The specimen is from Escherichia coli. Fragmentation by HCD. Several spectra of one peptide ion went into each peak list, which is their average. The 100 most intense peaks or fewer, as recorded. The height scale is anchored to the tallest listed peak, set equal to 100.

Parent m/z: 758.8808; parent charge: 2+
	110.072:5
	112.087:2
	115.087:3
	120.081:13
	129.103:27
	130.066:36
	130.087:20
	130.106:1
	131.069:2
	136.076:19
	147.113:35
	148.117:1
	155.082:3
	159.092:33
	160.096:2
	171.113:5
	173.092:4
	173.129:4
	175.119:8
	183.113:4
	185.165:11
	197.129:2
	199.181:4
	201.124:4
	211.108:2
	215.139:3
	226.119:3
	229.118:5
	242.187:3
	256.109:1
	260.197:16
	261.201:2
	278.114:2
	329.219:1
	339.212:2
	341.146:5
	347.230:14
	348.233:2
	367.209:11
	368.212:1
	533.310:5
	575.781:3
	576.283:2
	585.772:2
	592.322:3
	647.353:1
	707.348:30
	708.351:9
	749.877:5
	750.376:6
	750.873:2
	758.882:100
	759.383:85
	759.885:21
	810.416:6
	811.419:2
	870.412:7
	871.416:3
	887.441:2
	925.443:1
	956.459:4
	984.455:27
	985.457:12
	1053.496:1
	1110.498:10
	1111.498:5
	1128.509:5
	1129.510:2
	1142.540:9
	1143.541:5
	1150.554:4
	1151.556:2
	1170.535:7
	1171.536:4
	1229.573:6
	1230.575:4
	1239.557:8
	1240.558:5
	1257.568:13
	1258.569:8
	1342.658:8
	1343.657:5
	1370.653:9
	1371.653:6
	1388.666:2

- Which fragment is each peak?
  147.11: y1 +K, 260.20: y2 +L, 347.23: y3 +S, 533.31: y4 +W, 647.35: y5 +N, 810.42: y6 +Y, 925.44: y7 +D, 1053.50: y9 +GA, 1150.55: y10 +P, 575.78: y10++, 211.11: b2 +Q[-17.0265]V, 367.21: b3 +R, 592.32: b6 +PGA, 707.35: b7 +D, 870.41: b8 +Y, 984.46: b9 +N, 1170.54: b10 +W, 585.77: b10++, 1257.57: b11 +S, 1370.65: b12 +L, 129.10: y1-H2O, 130.09: y1-NH3, 242.19: y2-H2O, 329.22: y3-H2O, 1239.56: b11-H2O, 183.11: a2, 339.21: a3, 956.46: a9, 1142.54: a10, 1229.57: a11, 1342.66: a12, 749.88: p-H2O++, 750.38: p-NH3++, 758.88: p++, 155.08: internal PG, 173.13: internal SL-CO, 201.12: internal SL, 226.12: internal PGA, 278.11: internal YN, 341.15: internal PGAD, 112.09: immonium R-NH3, 136.08: immonium Y, 159.09: immonium W, 130.11: y1-H2O isotope, 148.12: y1 isotope, 160.10: immonium W isotope, 261.20: y2 isotope, 348.23: y3 isotope, 368.21: b3 isotope, 576.28: y10++ isotope, 708.35: b7 isotope, 750.87: p-NH3++ isotope, 759.38: p++ isotope, 759.89: p++ 2nd isotope, 811.42: y6 isotope, 871.42: b8 isotope, 985.46: b9 isotope, 1143.54: a10 isotope, 1151.56: y10 isotope, 1171.54: b10 isotope, 1230.58: a11 isotope, 1240.56: b11-H2O isotope, 1258.57: b11 isotope, 1343.66: a12 isotope, 1371.65: b12 isotope

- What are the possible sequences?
  Q[-17.0265]VRPGADYNWSLK
Estimated probability: 0.99

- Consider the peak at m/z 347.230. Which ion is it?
  Identity of m/z 347.230: y3 - the last 3 residues (SLK), charge 1+.

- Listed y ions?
  y1, y2, y3, y4, y5, y6, y7, y9 and y10.

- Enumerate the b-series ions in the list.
  b2, b3, b6, b7, b8, b9, b10, b11 and b12.